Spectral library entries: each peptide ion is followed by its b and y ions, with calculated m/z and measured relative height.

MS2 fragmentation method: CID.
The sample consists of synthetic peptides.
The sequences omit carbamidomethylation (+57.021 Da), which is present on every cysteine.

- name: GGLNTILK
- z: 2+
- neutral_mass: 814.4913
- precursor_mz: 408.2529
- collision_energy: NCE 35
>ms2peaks
115.050 = 1 = b_2
147.113 = 36 = y_1
228.134 = 29 = b_3
260.197 = 37 = y_2
294.689 = 1 = y_5^2
342.177 = 34 = b_4
351.231 = 76 = y_6^2
373.281 = 12 = y_3
379.742 = 15 = y_7^2
443.225 = 5 = b_5
474.329 = 34 = y_4
556.309 = 13 = b_6
588.372 = 100 = y_5
669.393 = 38 = b_7
701.456 = 22 = y_6
758.477 = 1 = y_7
$$$$

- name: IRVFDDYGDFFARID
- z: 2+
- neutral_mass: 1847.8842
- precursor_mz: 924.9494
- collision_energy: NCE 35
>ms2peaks
270.192 = 1 = b_2
369.261 = 2 = b_3
403.230 = 1 = y_3
442.219 = 1 = y_7^2
455.227 = 1 = b_7^2
474.267 = 3 = y_4
516.329 = 4 = b_4
541.251 = 1 = b_9^2
552.261 = 1 = y_9^2
614.785 = 3 = b_10^2
621.336 = 4 = y_5
631.356 = 74 = b_5
667.288 = 2 = y_11^2
688.320 = 1 = b_11^2
746.383 = 100 = b_6
768.404 = 91 = y_6
790.357 = 5 = y_13^2
801.889 = 68 = b_13^2
858.431 = 36 = b_14^2
868.407 = 7 = y_14^2
883.431 = 7 = y_7
909.446 = 6 = b_7
940.452 = 4 = y_8
966.468 = 2 = b_8
1081.495 = 81 = b_9
1103.516 = 100 = y_9
1218.543 = 64 = y_10
1228.563 = 8 = b_10
1333.570 = 6 = y_11
1375.632 = 4 = b_11
1446.669 = 4 = b_12
1480.638 = 3 = y_12
1579.706 = 8 = y_13
1602.770 = 1 = b_13
$$$$

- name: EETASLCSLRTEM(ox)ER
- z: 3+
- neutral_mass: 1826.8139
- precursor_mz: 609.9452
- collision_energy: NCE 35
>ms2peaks
175.119 = 1 = y_1
226.102 = 1 = y_3^2
259.092 = 1 = b_2
304.162 = 1 = y_2
341.147 = 1 = y_5^2
360.140 = 1 = b_3
419.198 = 10 = y_6^2
431.177 = 1 = b_4
451.197 = 2 = y_3
475.740 = 3 = y_7^2
518.209 = 4 = b_5
519.256 = 20 = y_8^2
574.274 = 2 = b_10^2
580.240 = 1 = y_4
599.271 = 52 = y_9^2
631.293 = 1 = b_6
655.813 = 51 = y_10^2
681.287 = 4 = y_5
689.319 = 1 = b_12^2
699.329 = 100 = y_11^2
734.848 = 21 = y_12^2
762.837 = 1 = b_13^2
785.372 = 26 = y_13^2
791.324 = 1 = b_7
849.893 = 1 = y_14^2
878.356 = 1 = b_8
950.472 = 1 = y_7
991.440 = 1 = b_9
$$$$

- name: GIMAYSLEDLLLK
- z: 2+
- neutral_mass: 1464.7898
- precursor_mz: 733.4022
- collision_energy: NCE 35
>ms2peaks
260.197 = 12 = y_2
302.153 = 13 = b_3
373.190 = 33 = b_4
373.281 = 33 = y_3
422.263 = 1 = y_7^2
486.365 = 16 = y_4
536.254 = 35 = b_5
547.311 = 3 = y_9^2
582.829 = 2 = y_10^2
601.392 = 30 = y_5
623.286 = 18 = b_6
648.349 = 50 = y_11^2
704.891 = 10 = y_12^2
843.519 = 33 = y_7
865.412 = 16 = b_8
930.551 = 100 = y_8
980.439 = 8 = b_9
1093.523 = 96 = b_10
1093.614 = 96 = y_9
1164.651 = 31 = y_10
1206.608 = 27 = b_11
1295.692 = 14 = y_11
1319.692 = 34 = b_12
$$$$

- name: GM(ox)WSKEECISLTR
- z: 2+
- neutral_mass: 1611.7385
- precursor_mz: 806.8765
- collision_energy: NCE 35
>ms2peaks
276.167 = 6 = y_2
368.160 = 2 = b_6^2
375.202 = 1 = y_6^2
389.251 = 7 = y_3
391.143 = 6 = b_3
476.283 = 36 = y_4
478.175 = 11 = b_4
504.245 = 1 = y_8^2
512.697 = 1 = b_8^2
568.292 = 16 = y_9^2
569.239 = 5 = b_9^2
589.367 = 14 = y_5
606.270 = 3 = b_5
611.808 = 24 = y_10^2
612.755 = 3 = b_10^2
704.848 = 72 = y_11^2
735.313 = 11 = b_6
749.397 = 37 = y_6
778.366 = 7 = y_12^2
864.356 = 11 = b_7
878.440 = 51 = y_7
1007.483 = 100 = y_8
1024.386 = 3 = b_8
1135.578 = 35 = y_9
1137.470 = 17 = b_9
1222.610 = 30 = y_10
1224.502 = 11 = b_10
1337.586 = 3 = b_11
1408.689 = 9 = y_11
1438.634 = 5 = b_12
$$$$

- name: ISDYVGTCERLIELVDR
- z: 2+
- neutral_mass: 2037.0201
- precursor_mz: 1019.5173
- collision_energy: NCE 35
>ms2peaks
290.146 = 1 = y_2
316.150 = 1 = b_3
389.214 = 1 = y_3
479.214 = 1 = b_4
502.298 = 12 = y_4
507.309 = 2 = y_8^2
571.830 = 1 = y_9^2
578.282 = 1 = b_5
631.341 = 2 = y_5
635.304 = 1 = b_6
647.808 = 1 = b_11^2
702.369 = 1 = y_11^2
704.350 = 1 = b_12^2
730.880 = 3 = y_12^2
736.351 = 1 = b_7
744.425 = 3 = y_6
768.872 = 1 = b_13^2
780.414 = 1 = y_13^2
825.414 = 1 = b_14^2
857.509 = 4 = y_7
861.946 = 100 = y_14^2
874.948 = 1 = b_15^2
896.382 = 1 = b_8
919.459 = 6 = y_15^2
932.461 = 1 = b_16^2
1025.424 = 1 = b_9
1142.653 = 1 = y_9
1181.526 = 3 = b_10
1294.610 = 2 = b_11
1302.683 = 1 = y_10
1403.731 = 1 = y_11
1407.694 = 3 = b_12
1460.753 = 1 = y_12
1536.736 = 11 = b_13
1649.820 = 1 = b_14
1748.889 = 2 = b_15
1837.911 = 1 = y_15
1863.916 = 19 = b_16
$$$$